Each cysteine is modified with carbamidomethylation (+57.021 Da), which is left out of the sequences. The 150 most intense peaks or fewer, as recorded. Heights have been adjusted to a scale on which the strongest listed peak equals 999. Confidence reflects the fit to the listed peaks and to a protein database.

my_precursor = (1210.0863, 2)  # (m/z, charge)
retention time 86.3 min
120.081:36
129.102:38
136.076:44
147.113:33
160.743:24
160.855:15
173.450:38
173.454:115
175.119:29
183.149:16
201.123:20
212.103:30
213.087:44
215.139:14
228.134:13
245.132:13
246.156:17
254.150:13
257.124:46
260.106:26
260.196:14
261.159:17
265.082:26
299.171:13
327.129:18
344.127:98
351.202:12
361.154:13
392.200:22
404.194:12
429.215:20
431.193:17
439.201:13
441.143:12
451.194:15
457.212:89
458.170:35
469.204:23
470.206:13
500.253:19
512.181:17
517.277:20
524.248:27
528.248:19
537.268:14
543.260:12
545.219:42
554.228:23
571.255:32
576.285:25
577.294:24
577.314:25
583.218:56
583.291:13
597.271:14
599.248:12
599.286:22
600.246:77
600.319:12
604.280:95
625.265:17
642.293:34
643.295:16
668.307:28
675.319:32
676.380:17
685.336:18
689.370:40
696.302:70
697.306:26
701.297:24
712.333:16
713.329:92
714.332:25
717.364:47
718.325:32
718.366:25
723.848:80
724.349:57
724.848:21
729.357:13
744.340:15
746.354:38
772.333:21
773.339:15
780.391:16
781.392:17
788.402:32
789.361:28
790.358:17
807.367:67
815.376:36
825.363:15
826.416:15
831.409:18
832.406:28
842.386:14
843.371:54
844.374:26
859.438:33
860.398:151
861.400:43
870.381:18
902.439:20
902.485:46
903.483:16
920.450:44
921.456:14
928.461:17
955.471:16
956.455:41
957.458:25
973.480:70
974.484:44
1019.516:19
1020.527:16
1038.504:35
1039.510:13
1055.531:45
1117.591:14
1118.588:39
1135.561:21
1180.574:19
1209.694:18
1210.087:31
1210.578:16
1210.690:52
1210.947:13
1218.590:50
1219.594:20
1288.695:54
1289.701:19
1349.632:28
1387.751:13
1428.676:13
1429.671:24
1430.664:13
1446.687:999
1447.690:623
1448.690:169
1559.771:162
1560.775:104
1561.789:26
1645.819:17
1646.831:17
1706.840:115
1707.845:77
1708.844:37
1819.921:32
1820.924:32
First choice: AANPDMLFLPMYH(+15.99)PEVSMIAR [70%]; alternatively AANPDMLFLPMYHPEVSM(+15.99)IAR [25%]
Protein match: Amino acid ABC transporter, amino acid-binding protein LivJ/LivK-like (SMUL_0639, A0AA86AKH8)
Precursor neutral mass: 2418.158 Da
Assigned peaks under the best match: 1446.69 -> y12; 1447.69 -> y12+i; 1448.69 -> y12+2i; 1559.77 -> y13; 860.40 -> b8; 1706.84 -> y14; 1560.78 -> y13+i; 344.13 -> PDM internal; 604.28 -> PDMLF internal; 713.33 -> b7; 457.21 -> PDML internal; 723.85 -> y12(2+); 1707.85 -> y14+i; 600.25 -> b6; 973.48 -> b9; 696.30 -> b7-NH3; 724.35 -> y12(2+)+i; 583.22 -> b6-NH3; 843.37 -> b8-NH3; 1218.59 -> y10; 717.36 -> PDMLFL internal; 902.49 -> y8; 257.12 -> b3; 1055.53 -> y9; 974.48 -> b9+i; 136.08 -> Imm-Y; 213.09 -> PD internal; 861.40 -> b8+i; 545.22 -> PMYH(+15.99) internal; 956.46 -> b9-NH3; 1708.84 -> y14+2i; 120.08 -> Imm-F; 458.17 -> NPDM internal; 1038.50 -> y9-NH3; 788.40 -> y7-NH3; 1819.92 -> y15; 675.32 -> y11(2+); 1820.92 -> y15+i; 1210.09 -> p(2+); 212.10 -> NP internal; 175.12 -> y1; 832.41 -> a8; 1349.63 -> y11; 844.37 -> b8-NH3+i; 697.31 -> b7-NH3+i; 1561.79 -> y13+2i; 577.31 -> y5; 957.46 -> b9-NH3+i; 718.37 -> PDMLFL internal+i; 714.33 -> b7+i; 1429.67 -> y12-NH3; 469.20 -> b5; 392.20 -> MLF internal; 724.85 -> y12(2+)+2i; 1219.59 -> y10+i; 327.13 -> NPD internal; 685.34 -> a7; 246.16 -> y2; 676.38 -> y6; 261.16 -> LF internal; 955.47 -> b9-H2O; 780.39 -> y13(2+); 903.48 -> y8+i; 451.19 -> b5-H2O; 842.39 -> b8-H2O; 1428.68 -> y12-H2O; 1430.66 -> y12-NH3+i; 245.13 -> ML internal; 1039.51 -> y9-NH3+i; 470.21 -> b5+i

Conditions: Organisms in this study: Sulfurospirillum multivorans and Sulfurospirillum cavolei NBRC 109482. Proteomics of Sulfurospirillum multivorans and Sulfurospirillum cavolei to study fermentative hydrogen production. Cells were grown on pyruvate alone (fermentation) or pyruvate with fumarate as electron acceptor (respiration), and their proteomes were compared to identify the hydrogenase and enzymes involved in fermentation. Sample details: material: cells; extract: crude extract, short SDS gel cleanup. The digestion used trypsin. Mass spectrometer Orbitrap Fusion, fragmentation HCD.